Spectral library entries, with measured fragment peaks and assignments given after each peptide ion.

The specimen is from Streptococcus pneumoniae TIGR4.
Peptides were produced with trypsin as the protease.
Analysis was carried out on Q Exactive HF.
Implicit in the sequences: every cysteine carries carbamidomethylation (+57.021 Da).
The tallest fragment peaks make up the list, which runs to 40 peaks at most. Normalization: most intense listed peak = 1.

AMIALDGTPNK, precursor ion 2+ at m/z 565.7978
84.08 0.157 imm K-17 / 86.10 0.826 imm L/I / 121.58 0.088 / 127.09 0.678 / 129.10 0.182 y1-18
147.11 0.145 y1 / 157.13 0.197 int. IA-28 / 175.09 0.727 a2 / 185.13 0.272 int. IA / 203.08 0.757 b2
212.10 0.216 int. PN / 217.14 0.121 / 222.16 0.109 / 261.16 0.104 y2 / 316.17 0.312 b3
341.19 0.182 y3-17 / 358.21 1.000 y3 / 454.73 0.089 / 498.26 0.122 y5-18 / 516.27 0.207 y5
618.72 0.099 / 631.30 0.219 y6 / 728.12 0.117 / 744.38 0.222 y7 / 815.43 0.294 y8
Estimated confidence: 99%